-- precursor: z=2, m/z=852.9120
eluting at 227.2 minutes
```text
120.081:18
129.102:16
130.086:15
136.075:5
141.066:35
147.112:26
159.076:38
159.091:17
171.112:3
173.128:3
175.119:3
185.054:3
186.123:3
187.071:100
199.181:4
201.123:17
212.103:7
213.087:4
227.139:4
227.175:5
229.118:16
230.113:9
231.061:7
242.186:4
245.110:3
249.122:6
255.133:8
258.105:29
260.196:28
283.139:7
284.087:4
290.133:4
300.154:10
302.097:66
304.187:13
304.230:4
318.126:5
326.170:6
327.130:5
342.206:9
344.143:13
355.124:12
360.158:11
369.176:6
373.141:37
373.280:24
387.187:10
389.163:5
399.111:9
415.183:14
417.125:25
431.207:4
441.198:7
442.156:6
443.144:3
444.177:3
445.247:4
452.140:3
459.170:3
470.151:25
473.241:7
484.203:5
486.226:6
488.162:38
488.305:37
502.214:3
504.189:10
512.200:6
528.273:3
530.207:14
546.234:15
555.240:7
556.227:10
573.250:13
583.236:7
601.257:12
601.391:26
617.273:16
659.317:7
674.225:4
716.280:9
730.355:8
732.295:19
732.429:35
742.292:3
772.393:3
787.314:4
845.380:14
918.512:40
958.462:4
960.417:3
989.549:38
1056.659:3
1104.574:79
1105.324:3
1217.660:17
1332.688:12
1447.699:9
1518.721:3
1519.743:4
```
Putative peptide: ADADDIDAWMLDILK, very high
Elemental formula: C75H117N17O26S
Calculated mass: 1703.8076 Da
Mass error: +1.1 ppm
Bond coverage: 13 of 14
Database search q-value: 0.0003
Measured neutral mass: 1703.809 Da
Cleavage: one end was not made by the enzyme
Stretches of unproven order: A1-D2
Fragment assignments:
  129.102 y1-H2O
  130.086 y1-NH3
  147.112 y1
  159.076 a2
  159.091 imm(W)
  187.071 b2
  199.181 internal-IL-CO
  201.123 internal-DI-CO
  227.175 internal-IL
  229.118 internal-DI
  230.113 a3
  231.061 internal-DD
  242.186 y2-H2O
  258.105 b3
  260.196 y2
  290.133 internal-WM-CO
  300.154 internal-IDA
  302.097 internal-DAD
  318.126 internal-WM
  344.143 internal-DDI
  355.124 b4-H2O
  360.158 internal-MLD
  373.141 b4
  373.280 y3
  389.163 internal-AWM
  415.183 internal-ADDI
  417.125 internal-DADD
  459.170 internal-DDID
  470.151 b5-H2O
  473.241 internal-MLDI
  488.162 b5
  488.305 y4
  504.189 internal-DAWM
  546.234 internal-WMLD
  583.236 b6-H2O
  601.391 y5
  716.280 b7
  732.429 y6
  787.314 b8
  918.512 y7
  989.549 y8
  1104.574 y9
  1217.660 y10
  1332.688 y11
  1447.699 y12

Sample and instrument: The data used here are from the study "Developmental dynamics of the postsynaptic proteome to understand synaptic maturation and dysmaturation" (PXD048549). Organisms in this study: Callithrix jacchus and Mus musculus. The sample: health: normal; time: adult; extract: postsynaptic density fraction. The protein sample was treated with trypsin for digestion. Spectra from Q Exactive HF-X, fragmentation method HCD.